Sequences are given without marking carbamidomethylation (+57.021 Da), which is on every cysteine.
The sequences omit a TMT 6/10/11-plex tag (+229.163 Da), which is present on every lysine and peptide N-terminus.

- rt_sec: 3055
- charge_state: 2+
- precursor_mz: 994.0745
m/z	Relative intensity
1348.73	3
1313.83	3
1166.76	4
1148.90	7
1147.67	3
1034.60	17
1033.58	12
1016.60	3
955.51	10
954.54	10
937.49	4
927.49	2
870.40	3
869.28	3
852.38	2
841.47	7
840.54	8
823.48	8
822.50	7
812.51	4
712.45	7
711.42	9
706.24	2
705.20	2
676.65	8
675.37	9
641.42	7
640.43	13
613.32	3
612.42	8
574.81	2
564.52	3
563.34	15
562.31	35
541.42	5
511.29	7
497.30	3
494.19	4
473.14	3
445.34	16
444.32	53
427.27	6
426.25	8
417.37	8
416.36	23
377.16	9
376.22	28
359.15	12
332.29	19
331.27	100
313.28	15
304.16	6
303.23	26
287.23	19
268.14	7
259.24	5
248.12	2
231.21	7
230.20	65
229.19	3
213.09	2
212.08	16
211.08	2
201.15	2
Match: TIPVAENPNFIWK
Posterior probability: 99%
Mods: only the fixed ones | Theoretical neutral mass: 1986.1344 Da | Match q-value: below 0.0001 | Protein's organism: Mus musculus | Measured neutral mass: 1986.134 Da | Order taken from the database: P8-F10
Explained peaks: 376.22 [y1 +K]; 562.31 [y2 +W]; 675.37 [y3 +I]; 1033.58 [y6 +PNF]; 331.27 [b1 +T]; 444.32 [b2 +I]; 541.42 [b3 +P]; 640.43 [b4 +V]; 711.42 [b5 +A]; 840.54 [b6 +E]; 954.54 [b7 +N]; 359.15 [y1-NH3]; 1016.60 [y6-NH3]; 426.25 [b2-H2O]; 823.48 [b6-NH3]; 937.49 [b7-NH3]; 1034.60 [b8-NH3]; 303.23 [a1]; 416.36 [a2]; 612.42 [a4]; 812.51 [a6]; 377.16 [y1 M+1]; 445.34 [b2 M+1]; 563.34 [y2 M+1]; 641.42 [b4 M+1]

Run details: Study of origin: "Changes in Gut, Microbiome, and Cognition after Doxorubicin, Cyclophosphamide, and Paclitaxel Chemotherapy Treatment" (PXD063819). Biological source: Mus musculus. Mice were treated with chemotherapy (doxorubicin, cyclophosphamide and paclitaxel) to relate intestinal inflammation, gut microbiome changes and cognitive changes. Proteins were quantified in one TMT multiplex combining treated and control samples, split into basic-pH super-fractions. Protein digestion was performed with trypsin. What were the spectra measured on? Orbitrap Eclipse. The fragment scans are low resolution (about ±0.5 m/z).